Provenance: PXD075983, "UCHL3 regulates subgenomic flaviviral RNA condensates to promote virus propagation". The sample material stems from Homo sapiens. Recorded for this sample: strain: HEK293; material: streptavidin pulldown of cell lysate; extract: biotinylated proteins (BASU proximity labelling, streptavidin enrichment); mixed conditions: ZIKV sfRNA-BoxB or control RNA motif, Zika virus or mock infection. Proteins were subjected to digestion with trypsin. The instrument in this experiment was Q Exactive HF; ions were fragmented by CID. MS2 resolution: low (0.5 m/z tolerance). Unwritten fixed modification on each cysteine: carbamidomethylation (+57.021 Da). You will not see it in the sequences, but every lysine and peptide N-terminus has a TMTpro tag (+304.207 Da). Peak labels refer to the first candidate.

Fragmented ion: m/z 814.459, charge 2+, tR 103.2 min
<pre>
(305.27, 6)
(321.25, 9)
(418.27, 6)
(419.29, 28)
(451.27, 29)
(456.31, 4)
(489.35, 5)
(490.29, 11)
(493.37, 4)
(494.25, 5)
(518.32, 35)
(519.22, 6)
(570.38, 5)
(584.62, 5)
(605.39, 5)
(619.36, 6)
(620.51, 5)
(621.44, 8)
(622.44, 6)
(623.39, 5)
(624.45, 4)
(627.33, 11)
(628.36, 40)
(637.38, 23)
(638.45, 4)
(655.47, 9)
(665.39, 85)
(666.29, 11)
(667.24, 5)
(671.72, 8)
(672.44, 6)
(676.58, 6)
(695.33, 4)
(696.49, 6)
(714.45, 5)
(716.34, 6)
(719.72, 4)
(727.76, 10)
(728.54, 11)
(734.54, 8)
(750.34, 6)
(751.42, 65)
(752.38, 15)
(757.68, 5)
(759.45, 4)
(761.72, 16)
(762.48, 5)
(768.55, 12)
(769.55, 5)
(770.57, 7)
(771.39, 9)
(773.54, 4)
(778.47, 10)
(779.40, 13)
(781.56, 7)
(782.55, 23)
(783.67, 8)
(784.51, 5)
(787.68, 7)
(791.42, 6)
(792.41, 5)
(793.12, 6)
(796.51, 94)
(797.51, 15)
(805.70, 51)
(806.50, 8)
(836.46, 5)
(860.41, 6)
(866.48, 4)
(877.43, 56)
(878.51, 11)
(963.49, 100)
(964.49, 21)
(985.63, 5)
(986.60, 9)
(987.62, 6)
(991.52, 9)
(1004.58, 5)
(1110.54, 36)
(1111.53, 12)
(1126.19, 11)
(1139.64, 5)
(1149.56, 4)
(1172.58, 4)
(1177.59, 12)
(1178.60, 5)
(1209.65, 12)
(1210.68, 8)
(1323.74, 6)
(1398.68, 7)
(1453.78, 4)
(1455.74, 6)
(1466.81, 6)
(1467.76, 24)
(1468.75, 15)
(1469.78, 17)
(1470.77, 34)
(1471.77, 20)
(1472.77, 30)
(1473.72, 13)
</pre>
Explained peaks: b1 419.29; y1 451.27; a2 490.29; b2 518.32; b2 13C 519.22; y7 2+ 605.39; y2-H2O 619.36; y2 or a3 637.38; b3 665.39; b3 13C 666.29; y3 751.42; y3 13C 752.38; p-H2O 2+ 805.70; b5-NH3 860.41; y4 866.48; b5 877.43; b5 13C 878.51; y5 963.49; y5 13C 964.49; b6 991.52; y6 1110.54; y6 13C 1111.53; a7 1149.56; b7 1177.59; b7 13C 1178.60; y7 1209.65; y7 13C 1210.68
Sequence: NVFPDNWK
ID confidence: 99%
Chemical formula: C64[13C]14H116N14[15N]4O19
Bonds covered: 7 of 7
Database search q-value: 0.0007
Protein: Serine/threonine-protein kinase 3 (STK3, Q13188)
Location: 423-430
Organism: Homo sapiens
Stretches of unproven order: none